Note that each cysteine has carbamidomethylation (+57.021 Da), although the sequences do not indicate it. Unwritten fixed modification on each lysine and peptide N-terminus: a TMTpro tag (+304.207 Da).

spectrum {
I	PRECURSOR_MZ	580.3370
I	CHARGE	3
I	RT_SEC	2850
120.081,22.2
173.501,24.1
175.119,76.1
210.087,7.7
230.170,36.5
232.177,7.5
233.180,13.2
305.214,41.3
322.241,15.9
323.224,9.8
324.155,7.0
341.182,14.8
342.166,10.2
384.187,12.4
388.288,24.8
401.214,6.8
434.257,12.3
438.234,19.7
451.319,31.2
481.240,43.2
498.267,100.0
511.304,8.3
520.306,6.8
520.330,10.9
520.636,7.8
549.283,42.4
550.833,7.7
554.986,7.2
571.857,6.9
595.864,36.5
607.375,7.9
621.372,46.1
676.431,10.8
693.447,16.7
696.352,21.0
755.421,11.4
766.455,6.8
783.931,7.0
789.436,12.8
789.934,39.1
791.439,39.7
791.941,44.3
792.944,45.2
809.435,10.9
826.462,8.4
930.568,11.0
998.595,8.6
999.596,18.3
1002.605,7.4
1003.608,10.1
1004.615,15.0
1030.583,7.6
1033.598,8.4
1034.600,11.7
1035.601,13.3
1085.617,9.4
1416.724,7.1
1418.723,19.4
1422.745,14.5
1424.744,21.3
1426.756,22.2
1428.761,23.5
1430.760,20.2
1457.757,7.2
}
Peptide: EDFLKPPER [99%]
PTMs: only the fixed ones
Monoisotopic mass: 1737.9911 Da
Cleavages seen: 7 of 8
Taxon: Rattus norvegicus
Measured neutral mass: 1737.989 Da
Fragment assignments: F immonium = 120.081, y(1) = 175.119, whole tag = 305.214, int(PPE) = 324.155, y(3)-NH3 = 384.187, y(3) = 401.214, b(1) = 434.257, y(4)-NH3 = 481.240, y(4) = 498.267, b(2) = 549.283, y(7)²⁺ = 595.864, b(5)²⁺ = 621.372, b(3) = 696.352, b(4) = 809.435, y(5) = 930.568

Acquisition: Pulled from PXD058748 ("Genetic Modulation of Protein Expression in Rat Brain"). The material is from Rattus norvegicus. Recorded for this sample: material: whole brain. enzyme=trypsin. Which instrument and fragmentation? Orbitrap Fusion and HCD.